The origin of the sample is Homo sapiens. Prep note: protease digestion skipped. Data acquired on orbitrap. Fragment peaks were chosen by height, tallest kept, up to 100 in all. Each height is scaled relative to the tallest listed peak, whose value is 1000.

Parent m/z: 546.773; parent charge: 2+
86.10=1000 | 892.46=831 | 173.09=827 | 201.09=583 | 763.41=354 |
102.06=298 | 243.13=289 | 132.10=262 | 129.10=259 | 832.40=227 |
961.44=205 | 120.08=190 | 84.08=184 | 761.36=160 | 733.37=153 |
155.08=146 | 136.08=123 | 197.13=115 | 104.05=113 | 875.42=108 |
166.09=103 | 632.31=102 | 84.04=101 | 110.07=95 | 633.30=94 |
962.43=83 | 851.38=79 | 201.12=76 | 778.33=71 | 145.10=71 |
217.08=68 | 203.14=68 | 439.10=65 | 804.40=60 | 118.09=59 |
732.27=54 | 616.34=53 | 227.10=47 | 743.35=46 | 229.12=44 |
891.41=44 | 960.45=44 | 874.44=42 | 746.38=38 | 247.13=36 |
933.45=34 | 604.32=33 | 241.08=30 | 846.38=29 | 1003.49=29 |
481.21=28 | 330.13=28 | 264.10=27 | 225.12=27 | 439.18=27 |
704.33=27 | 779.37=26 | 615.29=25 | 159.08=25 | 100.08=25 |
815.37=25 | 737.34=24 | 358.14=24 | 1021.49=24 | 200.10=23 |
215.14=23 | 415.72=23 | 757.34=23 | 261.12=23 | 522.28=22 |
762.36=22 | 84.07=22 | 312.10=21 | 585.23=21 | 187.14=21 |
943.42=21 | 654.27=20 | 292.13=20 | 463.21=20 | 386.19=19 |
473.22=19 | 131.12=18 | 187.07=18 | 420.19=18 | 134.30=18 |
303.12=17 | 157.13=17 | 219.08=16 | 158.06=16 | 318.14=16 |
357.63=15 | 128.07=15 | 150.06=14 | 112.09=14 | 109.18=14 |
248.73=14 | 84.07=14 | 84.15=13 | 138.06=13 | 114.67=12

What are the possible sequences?
AEEFRAQEI, very strong, 99%

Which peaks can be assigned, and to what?
132.10: y(1), 616.34: y(5), 763.41: y(6), 892.46: y(7), 1021.49: y(8), 201.09: b(2), 330.13: b(3), 633.30: b(5), 704.33: b(6), 832.40: b(7), 961.44: b(8), 481.21: b(8)^2+, 243.13: y(2)-H2O, 746.38: y(6)-NH3, 874.44: y(7)-H2O, 875.42: y(7)-NH3, 1003.49: y(8)-H2O, 615.29: b(5)-H2O, 815.37: b(7)-NH3, 943.42: b(8)-H2O, 173.09: a(2), 804.40: a(7), 933.45: a(8), 200.10: int(AQ), 84.04: Imm-E-H2O, 86.10: Imm-L/I, 102.06: Imm-E, 112.09: Imm-R-NH3, 120.08: Imm-F

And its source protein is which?
Polyhomeotic-like protein 2 (PHC2, Q8IXK0), residues 813 to 821.

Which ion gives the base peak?
The annotation at m/z 86.10 is Imm-L/I, which stands for the immonium ion of leucine or isoleucine.

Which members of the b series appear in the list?
b2, b3, b5, b6, b7 and b8.

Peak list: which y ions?
y1, y5, y6, y7 and y8.